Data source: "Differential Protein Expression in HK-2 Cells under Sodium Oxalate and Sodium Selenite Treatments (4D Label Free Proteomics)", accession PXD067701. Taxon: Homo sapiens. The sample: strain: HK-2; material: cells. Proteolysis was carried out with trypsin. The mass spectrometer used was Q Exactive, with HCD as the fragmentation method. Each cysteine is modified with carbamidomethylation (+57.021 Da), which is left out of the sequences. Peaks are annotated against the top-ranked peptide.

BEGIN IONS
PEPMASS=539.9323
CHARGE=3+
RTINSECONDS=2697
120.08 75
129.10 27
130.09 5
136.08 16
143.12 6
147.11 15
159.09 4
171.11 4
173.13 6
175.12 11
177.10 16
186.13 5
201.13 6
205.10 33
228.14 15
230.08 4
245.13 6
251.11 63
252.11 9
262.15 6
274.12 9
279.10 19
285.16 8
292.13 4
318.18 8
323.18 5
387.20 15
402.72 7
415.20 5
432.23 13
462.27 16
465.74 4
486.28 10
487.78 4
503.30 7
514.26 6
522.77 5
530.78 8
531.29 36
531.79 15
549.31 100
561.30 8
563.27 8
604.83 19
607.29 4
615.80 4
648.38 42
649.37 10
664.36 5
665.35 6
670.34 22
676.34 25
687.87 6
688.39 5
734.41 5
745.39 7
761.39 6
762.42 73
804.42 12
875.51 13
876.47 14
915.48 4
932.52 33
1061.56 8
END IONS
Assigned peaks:
y1 +R: 175.12
y5: 561.30
y6 +D: 676.34
y7 +K: 804.42
y7^2: 402.72
y9^2 +GL: 487.78
y10 +S: 1061.56
y10^2: 531.29
y11^2 +F: 604.83
y12^2 +M: 670.34
b2 +DY: 279.10
y10-NH3^2: 522.77
a2: 251.11
internal FSG-H2O: 274.12
internal FSG: 292.13
immonium F: 120.08
immonium Y: 136.08
Likeliest peptide: DYMFSGLKDETVGR
Assignment confidence: good
PTMs: none
Chemical formula: C70H108N18O24S
Cleavages seen: 8 of 13
Protein match: Protein XRP2 (RP2, O75695)
Position in protein: 39-52
Observed mass: 1616.775 Da
Order taken from the database: D1-Y2, G6-L7, E10-G13
Likely also present: FGLNVSSISR, charge 2, m/z 540.30; its peaks: b2 205.10, y2 262.15, b3 318.18, y4 462.27, y5 549.31, y6 648.38, y7 762.42, y9 932.52